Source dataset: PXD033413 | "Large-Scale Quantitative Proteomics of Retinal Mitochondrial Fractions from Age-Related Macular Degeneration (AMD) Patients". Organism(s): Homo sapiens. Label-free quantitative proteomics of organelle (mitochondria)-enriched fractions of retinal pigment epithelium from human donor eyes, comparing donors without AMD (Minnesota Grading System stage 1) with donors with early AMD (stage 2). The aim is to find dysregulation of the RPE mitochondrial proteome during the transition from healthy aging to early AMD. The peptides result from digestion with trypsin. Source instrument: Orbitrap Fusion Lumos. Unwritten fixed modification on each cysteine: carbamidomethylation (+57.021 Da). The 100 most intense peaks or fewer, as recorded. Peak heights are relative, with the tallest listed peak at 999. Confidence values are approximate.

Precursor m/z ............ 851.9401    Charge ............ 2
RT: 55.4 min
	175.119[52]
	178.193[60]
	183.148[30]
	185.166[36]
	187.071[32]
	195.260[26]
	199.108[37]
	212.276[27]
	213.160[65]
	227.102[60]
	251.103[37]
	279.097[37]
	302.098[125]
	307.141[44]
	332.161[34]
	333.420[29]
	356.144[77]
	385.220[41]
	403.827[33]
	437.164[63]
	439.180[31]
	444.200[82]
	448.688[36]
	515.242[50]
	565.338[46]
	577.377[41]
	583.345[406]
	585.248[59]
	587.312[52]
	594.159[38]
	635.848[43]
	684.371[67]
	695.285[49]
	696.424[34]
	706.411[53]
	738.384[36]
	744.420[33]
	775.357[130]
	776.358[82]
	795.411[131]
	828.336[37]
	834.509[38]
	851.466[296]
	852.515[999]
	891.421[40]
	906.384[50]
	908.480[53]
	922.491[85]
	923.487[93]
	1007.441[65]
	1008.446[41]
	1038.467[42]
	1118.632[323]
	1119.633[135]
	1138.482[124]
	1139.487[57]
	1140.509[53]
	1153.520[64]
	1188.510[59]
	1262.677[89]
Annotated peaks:
m/z 175.119: y(1)
m/z 199.108: a(2)
m/z 227.102: b(2)
m/z 356.144: b(3)
m/z 439.180: b(4)-H2O
m/z 585.248: b(5)
m/z 738.384: y(8)
m/z 795.411: y(9)
m/z 908.480: b(8)
m/z 1118.632: y(12)
m/z 1119.633: y(12) M+1
Proposed peptide: PEETQPLLGPPGGSAPR (probable, 90%)
Chemical formula: C74H119N21O25
Cleavages seen: 6 of 16
From protein: Solute carrier family 2, facilitated glucose transporter member 8 (SLC2A8, Q9NY64)
Location: 6-22
Organism: Homo sapiens
Order not fixed by the main ion series: P1-E2, T4-Q5, P6-L8, P10-P16